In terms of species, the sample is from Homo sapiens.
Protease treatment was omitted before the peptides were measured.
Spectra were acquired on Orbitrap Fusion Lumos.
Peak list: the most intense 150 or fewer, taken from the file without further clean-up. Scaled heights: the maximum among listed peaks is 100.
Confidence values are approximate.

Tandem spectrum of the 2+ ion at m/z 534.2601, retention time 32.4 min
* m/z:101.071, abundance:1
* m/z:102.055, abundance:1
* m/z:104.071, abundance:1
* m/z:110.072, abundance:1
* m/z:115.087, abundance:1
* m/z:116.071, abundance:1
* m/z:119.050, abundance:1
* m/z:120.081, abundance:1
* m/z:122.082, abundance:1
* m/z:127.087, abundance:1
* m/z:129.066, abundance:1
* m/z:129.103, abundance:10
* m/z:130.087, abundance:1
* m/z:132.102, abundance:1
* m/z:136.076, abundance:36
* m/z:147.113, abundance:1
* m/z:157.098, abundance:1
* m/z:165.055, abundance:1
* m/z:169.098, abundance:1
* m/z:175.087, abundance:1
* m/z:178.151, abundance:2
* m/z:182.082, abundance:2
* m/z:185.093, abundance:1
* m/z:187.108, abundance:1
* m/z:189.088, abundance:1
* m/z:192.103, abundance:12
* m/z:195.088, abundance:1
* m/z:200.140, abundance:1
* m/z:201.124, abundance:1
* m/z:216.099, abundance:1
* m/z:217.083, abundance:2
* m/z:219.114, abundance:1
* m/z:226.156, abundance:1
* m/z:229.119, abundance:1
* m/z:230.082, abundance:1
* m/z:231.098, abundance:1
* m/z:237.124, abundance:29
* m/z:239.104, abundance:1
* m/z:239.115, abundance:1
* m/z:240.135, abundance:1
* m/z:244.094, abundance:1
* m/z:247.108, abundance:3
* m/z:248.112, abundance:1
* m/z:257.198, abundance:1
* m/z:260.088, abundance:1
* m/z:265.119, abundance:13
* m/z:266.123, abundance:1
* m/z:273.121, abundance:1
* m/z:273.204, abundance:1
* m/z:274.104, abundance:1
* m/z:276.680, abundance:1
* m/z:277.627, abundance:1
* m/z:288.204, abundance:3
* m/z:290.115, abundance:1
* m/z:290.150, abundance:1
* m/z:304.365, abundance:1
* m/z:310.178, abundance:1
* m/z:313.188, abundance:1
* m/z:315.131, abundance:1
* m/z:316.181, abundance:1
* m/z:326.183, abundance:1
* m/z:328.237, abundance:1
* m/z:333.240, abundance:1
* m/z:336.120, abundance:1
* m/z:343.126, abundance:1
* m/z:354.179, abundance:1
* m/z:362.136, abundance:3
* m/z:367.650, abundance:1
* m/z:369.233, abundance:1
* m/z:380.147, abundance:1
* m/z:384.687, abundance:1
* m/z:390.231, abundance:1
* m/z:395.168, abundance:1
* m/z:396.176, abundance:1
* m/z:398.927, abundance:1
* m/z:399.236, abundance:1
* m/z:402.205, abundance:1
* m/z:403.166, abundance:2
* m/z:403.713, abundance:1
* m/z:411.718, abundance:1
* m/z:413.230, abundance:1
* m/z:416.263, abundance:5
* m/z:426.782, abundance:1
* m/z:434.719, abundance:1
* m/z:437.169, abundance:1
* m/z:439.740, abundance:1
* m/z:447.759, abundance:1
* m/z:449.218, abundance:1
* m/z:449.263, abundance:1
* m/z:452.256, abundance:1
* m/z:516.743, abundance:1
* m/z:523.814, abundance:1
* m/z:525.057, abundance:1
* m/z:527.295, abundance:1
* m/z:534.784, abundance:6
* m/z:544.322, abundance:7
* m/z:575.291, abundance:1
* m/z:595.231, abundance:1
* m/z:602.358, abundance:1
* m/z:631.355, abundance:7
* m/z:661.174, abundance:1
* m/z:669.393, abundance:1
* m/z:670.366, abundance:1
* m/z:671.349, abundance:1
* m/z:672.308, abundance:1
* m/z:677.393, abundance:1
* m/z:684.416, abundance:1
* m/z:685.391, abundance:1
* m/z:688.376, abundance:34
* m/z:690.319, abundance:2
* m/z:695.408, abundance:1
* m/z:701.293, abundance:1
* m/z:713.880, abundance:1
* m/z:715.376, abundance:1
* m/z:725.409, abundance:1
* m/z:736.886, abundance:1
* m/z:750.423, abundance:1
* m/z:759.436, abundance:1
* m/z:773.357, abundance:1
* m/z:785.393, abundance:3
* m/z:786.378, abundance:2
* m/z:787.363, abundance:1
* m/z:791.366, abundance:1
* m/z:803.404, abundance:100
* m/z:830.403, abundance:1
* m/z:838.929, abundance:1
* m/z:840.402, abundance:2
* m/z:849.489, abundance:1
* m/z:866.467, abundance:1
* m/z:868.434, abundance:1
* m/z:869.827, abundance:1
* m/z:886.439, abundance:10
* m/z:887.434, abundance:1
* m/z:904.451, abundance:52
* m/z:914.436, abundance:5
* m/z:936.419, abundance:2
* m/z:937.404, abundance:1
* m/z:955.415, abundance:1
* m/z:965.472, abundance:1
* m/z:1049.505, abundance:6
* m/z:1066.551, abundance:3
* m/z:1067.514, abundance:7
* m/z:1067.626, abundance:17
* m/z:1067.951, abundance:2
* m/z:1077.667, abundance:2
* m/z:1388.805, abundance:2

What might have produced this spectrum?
{"YTDGSQQRL": 0.99}

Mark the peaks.
Imm-Q (101.07), y1 (132.10), Imm-Y (136.08), int. TD-CO (189.09), int. SQ (216.10), int. TD (217.08), a2 (237.12), b2-H2O (247.11), b2-H2O M+1 (248.11), int. DGS (260.09), b2 (265.12), b2 M+1 (266.12), int. GSQ (273.12), int. TDG (274.10), y2 (288.20), y5^2+ (316.18), b3-H2O (362.14), b3 (380.15), y3-NH3 (399.24), y7^2+ (402.21), int. QQR (413.23), y3 (416.26), b4 (437.17), y4-NH3 (527.30), y4 (544.32), y5 (631.36), y6-H2O (670.37), y6-NH3 (671.35), y6 (688.38), y7-H2O (785.39), y7-NH3 (786.38), y7 (803.40), y8-H2O (886.44), y8 (904.45), b8 (936.42), precursor (1067.51)

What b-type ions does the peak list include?
b2, b3, b4 and b8.

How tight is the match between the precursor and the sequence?
Theoretical m/z = 534.2594, thus error = +1.2 ppm.

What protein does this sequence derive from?
Microtubule-associated tumor suppressor 1 (MTUS1, Q9ULD2), residues 275 to 283.